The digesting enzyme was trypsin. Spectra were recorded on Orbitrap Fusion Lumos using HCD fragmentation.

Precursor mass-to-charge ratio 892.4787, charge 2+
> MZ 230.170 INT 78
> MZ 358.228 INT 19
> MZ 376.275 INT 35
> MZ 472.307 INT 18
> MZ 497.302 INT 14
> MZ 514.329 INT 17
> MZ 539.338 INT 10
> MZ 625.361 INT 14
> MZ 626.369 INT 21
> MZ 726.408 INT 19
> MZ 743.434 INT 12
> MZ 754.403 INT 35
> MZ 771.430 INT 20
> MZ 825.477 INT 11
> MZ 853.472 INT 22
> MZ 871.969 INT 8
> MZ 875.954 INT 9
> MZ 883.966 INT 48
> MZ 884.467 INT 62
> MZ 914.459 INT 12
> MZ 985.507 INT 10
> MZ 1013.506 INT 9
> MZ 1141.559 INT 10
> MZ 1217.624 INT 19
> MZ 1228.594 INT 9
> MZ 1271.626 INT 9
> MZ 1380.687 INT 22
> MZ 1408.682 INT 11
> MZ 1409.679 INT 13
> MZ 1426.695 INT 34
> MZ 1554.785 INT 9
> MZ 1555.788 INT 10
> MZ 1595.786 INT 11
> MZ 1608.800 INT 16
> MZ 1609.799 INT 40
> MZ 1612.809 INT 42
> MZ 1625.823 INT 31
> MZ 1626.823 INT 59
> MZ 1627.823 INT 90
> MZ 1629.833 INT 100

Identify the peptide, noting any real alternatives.
- (tmt)-QRQEVC(cam)QSYK(tmt) - 99%

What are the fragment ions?
230.17 is tag ion, 884.47 is parent-17^2+ iso1, 883.97 is parent-17^2+, 376.28 is y1, 853.47 is b5-17, 1380.69 is a9, 626.37 is y3, 771.43 is b4, 358.23 is b1, 514.33 is b2, 625.36 is b3-17, 497.30 is b2-17, 1409.68 is b9 iso1, 743.43 is a4, 914.46 is y5, 1408.68 is b9, 539.34 is y2, 1141.56 is b7-17, 1228.59 is b8-17

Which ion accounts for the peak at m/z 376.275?
The peak at m/z 376.275 is y1: the last residue (K), charge 1+.

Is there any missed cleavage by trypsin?
1 left uncut: after R2.

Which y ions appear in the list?
y1, y2, y3 and y5.